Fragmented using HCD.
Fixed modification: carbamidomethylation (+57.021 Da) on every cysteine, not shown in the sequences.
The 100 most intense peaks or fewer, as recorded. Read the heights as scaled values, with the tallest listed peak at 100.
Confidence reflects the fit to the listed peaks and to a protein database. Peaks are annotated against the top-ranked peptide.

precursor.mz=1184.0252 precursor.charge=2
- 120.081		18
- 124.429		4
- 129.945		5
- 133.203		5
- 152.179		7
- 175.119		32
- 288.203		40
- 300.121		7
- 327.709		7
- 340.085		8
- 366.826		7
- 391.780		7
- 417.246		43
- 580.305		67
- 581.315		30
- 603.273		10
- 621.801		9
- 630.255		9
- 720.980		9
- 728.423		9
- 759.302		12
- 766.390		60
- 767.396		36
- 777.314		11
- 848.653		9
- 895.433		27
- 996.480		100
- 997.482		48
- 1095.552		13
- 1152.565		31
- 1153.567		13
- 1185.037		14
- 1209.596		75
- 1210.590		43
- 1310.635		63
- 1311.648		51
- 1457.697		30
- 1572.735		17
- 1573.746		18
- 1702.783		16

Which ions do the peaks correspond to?
* 175.119 = y1 +R
* 288.203 = y2 +L
* 417.246 = y3 +E
* 580.305 = y4 +Y
* 766.390 = y5 +W
* 895.433 = y6 +E
* 996.480 = y7 +T
* 1095.552 = y8 +V
* 1152.565 = y9 +G
* 1209.596 = y10 +G
* 1310.635 = y11 +T
* 1457.697 = y12 +F
* 1572.735 = y13 +D
* 120.081 = immonium F
* 767.396 = y5 M+1
* 997.482 = y7 M+1
* 1153.567 = y9 M+1
* 1210.590 = y10 M+1
* 1311.648 = y11 M+1
* 1573.746 = y13 M+1

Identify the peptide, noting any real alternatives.
GSTSEGFEDFTGGVTEWYELR - 99%

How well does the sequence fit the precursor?
The deviation from the calculated m/z of 1184.0242 is +0.8 ppm.

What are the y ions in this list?
y1, y2, y3, y4, y5, y6, y7, y8, y9, y10, y11, y12 and y13.

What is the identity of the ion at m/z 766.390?
The annotation at m/z 766.390 is y5, which stands for the last 5 residues (WYELR), charge 1+.

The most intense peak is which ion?
The ion observed at m/z 996.480 is y7. It represents the last 7 residues (TEWYELR), charge 1+.